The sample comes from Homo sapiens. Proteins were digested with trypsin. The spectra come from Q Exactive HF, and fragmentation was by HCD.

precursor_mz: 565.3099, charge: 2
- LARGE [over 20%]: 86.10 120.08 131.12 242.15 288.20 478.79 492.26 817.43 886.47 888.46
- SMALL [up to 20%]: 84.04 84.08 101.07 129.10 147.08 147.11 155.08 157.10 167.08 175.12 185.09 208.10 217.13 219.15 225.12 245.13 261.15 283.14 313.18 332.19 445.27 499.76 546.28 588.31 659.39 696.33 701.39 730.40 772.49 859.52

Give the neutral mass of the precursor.
Result 1128.605 Da; calc: (m/z − 1.00728) × 2.

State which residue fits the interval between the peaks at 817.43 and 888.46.
Peak-to-peak difference 71.03; matches alanine (A), residue mass 71.04.

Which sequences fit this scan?
LQASALNAWR, probability 99%

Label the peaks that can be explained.
imm(L/I) 86.10, y8 888.46, b2 242.15, y7 817.43, y1 175.12, b2-NH3 225.12, imm(Q) 101.07, y4 546.28, imm(Q-NH3) 84.04, y9-H2O(2+) 499.76, y6 730.40, b3 313.18

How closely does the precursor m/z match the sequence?
A theoretical m/z of 565.3093 puts the error at +1.1 ppm.

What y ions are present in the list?
y1, y4, y6, y7 and y8.